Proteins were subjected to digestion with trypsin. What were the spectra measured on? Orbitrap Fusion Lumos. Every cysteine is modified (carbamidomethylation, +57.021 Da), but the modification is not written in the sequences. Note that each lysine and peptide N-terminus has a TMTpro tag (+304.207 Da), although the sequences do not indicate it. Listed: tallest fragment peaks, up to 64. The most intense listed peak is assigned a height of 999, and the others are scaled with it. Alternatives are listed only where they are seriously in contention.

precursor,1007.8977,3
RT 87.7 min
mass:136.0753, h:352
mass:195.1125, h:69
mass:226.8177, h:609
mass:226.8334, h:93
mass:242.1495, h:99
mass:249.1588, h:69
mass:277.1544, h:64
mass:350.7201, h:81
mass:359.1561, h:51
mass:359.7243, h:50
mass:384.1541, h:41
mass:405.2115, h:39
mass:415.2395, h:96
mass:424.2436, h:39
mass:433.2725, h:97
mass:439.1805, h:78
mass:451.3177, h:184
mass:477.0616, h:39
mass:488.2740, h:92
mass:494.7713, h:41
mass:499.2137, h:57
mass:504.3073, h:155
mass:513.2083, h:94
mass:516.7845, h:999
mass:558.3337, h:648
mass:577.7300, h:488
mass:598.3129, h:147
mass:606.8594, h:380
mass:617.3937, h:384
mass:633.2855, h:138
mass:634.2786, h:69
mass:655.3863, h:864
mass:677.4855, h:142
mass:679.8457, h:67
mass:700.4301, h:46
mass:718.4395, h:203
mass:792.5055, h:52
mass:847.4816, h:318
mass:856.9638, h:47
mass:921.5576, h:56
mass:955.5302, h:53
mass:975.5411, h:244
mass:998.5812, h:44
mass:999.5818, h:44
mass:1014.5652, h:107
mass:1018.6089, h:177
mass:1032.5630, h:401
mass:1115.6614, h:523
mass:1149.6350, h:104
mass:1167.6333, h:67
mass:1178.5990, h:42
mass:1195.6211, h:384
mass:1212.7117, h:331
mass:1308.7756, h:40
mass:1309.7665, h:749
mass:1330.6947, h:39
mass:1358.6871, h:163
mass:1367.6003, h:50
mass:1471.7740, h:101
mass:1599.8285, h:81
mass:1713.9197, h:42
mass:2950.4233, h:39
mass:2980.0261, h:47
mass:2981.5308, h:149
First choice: QALTEQGYYLQLPPPPEDLLK (99%)
Modifications: only the fixed ones | Molecular formula: C128[13C]14H223N27[15N]4O40 | Matched intensity: 67% | Neutral mass: 3020.671 Da | Residues the ladder does not order: none
Peaks accounted for:
655.39 → y9^2+
1309.77 → y9
558.33 → y7^2+
1115.66 → y7
1032.56 → b7
617.39 → b3
1195.62 → b8
606.86 → y8^2+
136.08 → immonium Y
1212.71 → y8
847.48 → b5
975.54 → b6
718.44 → b4
451.32 → y1
1018.61 → y6
1358.69 → b9
504.31 → b2
677.49 → y3
633.29 → int PPPPED
1471.77 → b10
242.15 → int LQ
433.27 → b1
1599.83 → b11
439.18 → int PPED
249.16 → int YL-CO
195.11 → int PP
1167.63 → a8
277.15 → int YL
921.56 → y5
792.51 → y4
359.16 → int TEQ
700.43 → b4-H2O
1178.60 → b8-NH3
384.15 → int GYY
1330.69 → a9
405.21 → int YLQ